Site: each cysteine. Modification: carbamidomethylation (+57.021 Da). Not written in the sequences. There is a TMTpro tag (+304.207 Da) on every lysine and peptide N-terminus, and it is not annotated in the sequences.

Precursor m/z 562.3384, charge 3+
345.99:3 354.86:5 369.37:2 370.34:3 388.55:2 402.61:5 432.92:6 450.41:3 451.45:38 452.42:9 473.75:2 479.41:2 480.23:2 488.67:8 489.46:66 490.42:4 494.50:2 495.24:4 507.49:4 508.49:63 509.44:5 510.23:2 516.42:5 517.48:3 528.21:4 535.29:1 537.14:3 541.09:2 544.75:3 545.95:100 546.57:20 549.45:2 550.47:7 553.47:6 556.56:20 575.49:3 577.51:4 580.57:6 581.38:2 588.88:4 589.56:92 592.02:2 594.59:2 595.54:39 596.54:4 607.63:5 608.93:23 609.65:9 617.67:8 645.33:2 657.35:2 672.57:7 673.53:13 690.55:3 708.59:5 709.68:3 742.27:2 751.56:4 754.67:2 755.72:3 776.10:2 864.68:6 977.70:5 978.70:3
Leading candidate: SETELLLSGK
P(correct): 0.99
Formula: C62[13C]14H131N13[15N]4O24 | Theoretical neutral mass: 1683.9904 Da | Precursor error: +1.8 ppm | Cleavages seen: 6 of 9 | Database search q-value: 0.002 | Protein's organism: Homo sapiens | Precursor neutral mass: 1683.993 Da
Annotation: 451.45 [y1] | 452.42 [y1 13C] | 489.46 [b6^2+] | 508.49 [y2] | 509.44 [y2 13C] | 545.95 [b7^2+] | 556.56 [prec-H2O^3+] | 577.51 [y3-H2O] | 589.56 [b8^2+] | 595.54 [y3] | 596.54 [y3 13C] | 608.93 [b9-H2O^2+] | 690.55 [y4-H2O] | 708.59 [y4] | 751.56 [b4] | 864.68 [b5] | 977.70 [b6] | 978.70 [b6 13C]

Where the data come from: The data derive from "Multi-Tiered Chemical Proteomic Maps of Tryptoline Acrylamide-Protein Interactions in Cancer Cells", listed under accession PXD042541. The sample was sourced from Homo sapiens. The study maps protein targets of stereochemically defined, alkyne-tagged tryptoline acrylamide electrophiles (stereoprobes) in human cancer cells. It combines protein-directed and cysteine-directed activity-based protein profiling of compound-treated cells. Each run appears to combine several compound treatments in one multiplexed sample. Experimental condition: strain: Ramos; material: cells. Digestion was done with trypsin. The experiment used CID for fragmentation. Fragment m/z values are accurate only to about 0.5.